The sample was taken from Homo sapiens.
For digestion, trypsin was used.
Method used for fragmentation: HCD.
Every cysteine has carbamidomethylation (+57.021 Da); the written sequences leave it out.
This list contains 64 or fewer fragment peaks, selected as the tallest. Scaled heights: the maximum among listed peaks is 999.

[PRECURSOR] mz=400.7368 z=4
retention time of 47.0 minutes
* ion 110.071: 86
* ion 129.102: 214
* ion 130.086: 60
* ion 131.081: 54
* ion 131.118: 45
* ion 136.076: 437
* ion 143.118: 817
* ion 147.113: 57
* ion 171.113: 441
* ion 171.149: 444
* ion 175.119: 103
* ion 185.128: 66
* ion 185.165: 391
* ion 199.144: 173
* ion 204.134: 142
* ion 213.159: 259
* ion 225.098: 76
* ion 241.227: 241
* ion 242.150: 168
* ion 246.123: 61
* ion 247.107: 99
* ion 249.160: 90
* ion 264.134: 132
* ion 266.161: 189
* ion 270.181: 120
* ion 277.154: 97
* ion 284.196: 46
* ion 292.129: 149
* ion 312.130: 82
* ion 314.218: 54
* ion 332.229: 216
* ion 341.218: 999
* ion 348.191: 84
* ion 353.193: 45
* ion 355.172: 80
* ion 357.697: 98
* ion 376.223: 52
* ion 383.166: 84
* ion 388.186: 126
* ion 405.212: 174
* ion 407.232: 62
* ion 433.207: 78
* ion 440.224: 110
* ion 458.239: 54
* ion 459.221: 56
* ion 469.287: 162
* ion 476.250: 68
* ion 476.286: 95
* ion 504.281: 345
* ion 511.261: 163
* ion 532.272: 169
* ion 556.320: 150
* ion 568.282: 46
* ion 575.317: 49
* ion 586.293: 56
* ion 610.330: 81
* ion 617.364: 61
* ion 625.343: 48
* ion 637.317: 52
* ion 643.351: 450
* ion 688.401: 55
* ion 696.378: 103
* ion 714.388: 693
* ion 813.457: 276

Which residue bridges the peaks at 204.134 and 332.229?
The step is 128.095; lysine (K) has residue mass 128.095 and matches it.

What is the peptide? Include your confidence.
VIQYLAVVASSHKGK [99%]

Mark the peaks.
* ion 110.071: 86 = imm(H)
* ion 129.102: 214 = y1-H2O
* ion 130.086: 60 = y1-NH3
* ion 131.081: 54 = ?
* ion 131.118: 45 = ?
* ion 136.076: 437 = imm(Y)
* ion 143.118: 817 = int(AV-CO)
* ion 147.113: 57 = y1
* ion 171.113: 441 = int(AV)
* ion 171.149: 444 = int(VV-CO)
* ion 175.119: 103 = ?
* ion 185.128: 66 = int(LA)
* ion 185.165: 391 = a2
* ion 199.144: 173 = int(VV)
* ion 204.134: 142 = y2
* ion 213.159: 259 = b2
* ion 225.098: 76 = int(SH)
* ion 241.227: 241 = ?
* ion 242.150: 168 = int(IQ)
* ion 246.123: 61 = ?
* ion 247.107: 99 = ?
* ion 249.160: 90 = int(YL-CO)
* ion 264.134: 132 = int(QY-CO)
* ion 266.161: 189 = int(HK)
* ion 270.181: 120 = int(AVV)
* ion 277.154: 97 = int(YL)
* ion 284.196: 46 = int(LAV)
* ion 292.129: 149 = int(QY)
* ion 312.130: 82 = int(SSH)
* ion 314.218: 54 = y3-H2O
* ion 332.229: 216 = y3
* ion 341.218: 999 = b3
* ion 348.191: 84 = int(YLA)
* ion 353.193: 45 = int(SHK)
* ion 355.172: 80 = ?
* ion 357.697: 98 = y7++
* ion 376.223: 52 = ?
* ion 383.166: 84 = int(ASSH)
* ion 388.186: 126 = ?
* ion 405.212: 174 = int(IQY)
* ion 407.232: 62 = y8++
* ion 433.207: 78 = ?
* ion 440.224: 110 = int(SSHK)
* ion 458.239: 54 = ?
* ion 459.221: 56 = ?
* ion 469.287: 162 = y4
* ion 476.250: 68 = int(QYLA)
* ion 476.286: 95 = a4
* ion 504.281: 345 = b4
* ion 511.261: 163 = ?
* ion 532.272: 169 = ?
* ion 556.320: 150 = y5
* ion 568.282: 46 = ?
* ion 575.317: 49 = ?
* ion 586.293: 56 = ?
* ion 610.330: 81 = ?
* ion 617.364: 61 = b5
* ion 625.343: 48 = y6-H2O
* ion 637.317: 52 = ?
* ion 643.351: 450 = y6
* ion 688.401: 55 = b6
* ion 696.378: 103 = y7-H2O
* ion 714.388: 693 = y7
* ion 813.457: 276 = y8

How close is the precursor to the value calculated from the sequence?
With a calculated m/z of 400.7359, the error comes to +2.3 ppm.

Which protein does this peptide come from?
Myosin-11 (MYH11, P35749), residues 191 to 205.

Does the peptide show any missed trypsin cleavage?
Cleavage was missed after K13, for a total of 1.

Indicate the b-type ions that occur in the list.
b2, b3, b4, b5 and b6.